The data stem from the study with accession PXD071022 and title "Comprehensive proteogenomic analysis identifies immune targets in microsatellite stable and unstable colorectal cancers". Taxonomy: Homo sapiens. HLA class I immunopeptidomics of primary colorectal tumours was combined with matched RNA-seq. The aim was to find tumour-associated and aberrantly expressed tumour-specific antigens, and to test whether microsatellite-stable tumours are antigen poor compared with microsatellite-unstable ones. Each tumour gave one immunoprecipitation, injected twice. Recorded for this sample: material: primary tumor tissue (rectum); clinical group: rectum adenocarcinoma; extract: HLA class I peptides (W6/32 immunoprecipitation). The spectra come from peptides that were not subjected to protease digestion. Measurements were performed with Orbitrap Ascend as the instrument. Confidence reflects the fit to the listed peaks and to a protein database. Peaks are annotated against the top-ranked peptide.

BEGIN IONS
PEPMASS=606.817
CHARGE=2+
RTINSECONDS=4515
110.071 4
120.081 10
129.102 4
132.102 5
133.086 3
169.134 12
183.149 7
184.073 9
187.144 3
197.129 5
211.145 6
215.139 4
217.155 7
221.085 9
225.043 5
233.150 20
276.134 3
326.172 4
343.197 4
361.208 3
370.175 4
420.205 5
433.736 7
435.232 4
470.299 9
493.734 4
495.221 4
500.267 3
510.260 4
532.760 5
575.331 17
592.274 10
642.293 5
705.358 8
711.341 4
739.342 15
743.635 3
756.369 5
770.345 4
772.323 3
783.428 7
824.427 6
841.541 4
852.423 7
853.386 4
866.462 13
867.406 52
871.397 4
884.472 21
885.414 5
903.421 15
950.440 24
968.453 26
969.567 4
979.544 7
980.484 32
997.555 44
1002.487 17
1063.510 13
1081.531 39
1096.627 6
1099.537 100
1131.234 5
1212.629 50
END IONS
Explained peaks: 132.102 (y1 +L) | 233.150 (y2 +T) | 361.208 (y3 +Q) | 903.421 (y7) | 1002.487 (y8 +V) | 1099.537 (y9 +P) | 211.145 (b2 +IP) | 705.358 (b6) | 852.423 (b7 +F) | 980.484 (b8 +Q) | 1081.531 (b9 +T) | 215.139 (y2-H2O) | 343.197 (y3-H2O) | 756.369 (y6-H2O) | 885.414 (y7-H2O) | 532.760 (b9-NH3 2+) | 183.149 (a2) | 824.427 (a7) | 1212.629 (parent) | 169.134 (int(PV-CO)) | 197.129 (int(PV)) | 276.134 (int(FQ)) | 326.172 (int(PVE)) | 495.221 (int(VEEH)) | 592.274 (int(PVEEH)) | 739.342 (int(PVEEHF)) | 110.071 (imm(H)) | 120.081 (imm(F))
Suggested sequence: IPVEEHFQTL (high)
Calculated monoisotopic mass: 1211.6186 Da
Bond coverage: 7 of 9
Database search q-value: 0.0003
Species: Homo sapiens
Neutral mass: 1211.619 Da
Likely also present: KVLEPSETLVV (2+, m/z 607.36): 217.155 (y2) | 470.299 (b4) | 783.428 (b7) | 884.472 (b8) | 997.555 (b9) | 1096.627 (b10)